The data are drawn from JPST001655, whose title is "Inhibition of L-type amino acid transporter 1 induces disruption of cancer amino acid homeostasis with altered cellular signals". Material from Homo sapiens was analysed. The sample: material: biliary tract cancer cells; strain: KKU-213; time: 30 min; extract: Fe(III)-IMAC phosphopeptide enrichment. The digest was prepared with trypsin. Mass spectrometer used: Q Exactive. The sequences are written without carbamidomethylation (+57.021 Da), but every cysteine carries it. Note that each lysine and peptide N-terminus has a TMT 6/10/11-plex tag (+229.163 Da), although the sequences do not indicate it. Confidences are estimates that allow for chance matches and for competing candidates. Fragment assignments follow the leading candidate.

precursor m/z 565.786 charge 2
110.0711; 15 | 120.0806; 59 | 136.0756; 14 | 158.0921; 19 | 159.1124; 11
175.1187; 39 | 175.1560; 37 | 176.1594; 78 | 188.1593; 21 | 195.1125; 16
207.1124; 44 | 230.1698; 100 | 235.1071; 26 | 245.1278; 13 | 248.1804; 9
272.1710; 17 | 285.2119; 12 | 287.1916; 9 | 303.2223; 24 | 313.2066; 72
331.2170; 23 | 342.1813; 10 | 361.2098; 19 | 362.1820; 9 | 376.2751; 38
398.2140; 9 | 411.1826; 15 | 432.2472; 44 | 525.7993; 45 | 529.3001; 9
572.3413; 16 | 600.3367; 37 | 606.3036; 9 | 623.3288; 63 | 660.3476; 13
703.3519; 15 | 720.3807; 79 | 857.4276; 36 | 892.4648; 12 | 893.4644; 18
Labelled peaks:
175.1187  y1
623.3288  y5
720.3807  y6
411.1826  b1
158.0921  y1-NH3
362.1820  y3-NH3
606.3036  y5-NH3
703.3519  y6-NH3
342.1813  int PPF
120.0806  imm. F
230.1698  whole tag
Best candidate: T[Phospho]PPFFGR
P(correct): 0.98
Bond coverage: 3 of 6; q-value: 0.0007; Organism: Homo sapiens; Measured neutral mass: 1129.557 Da; Peptide ends: one end was not made by the enzyme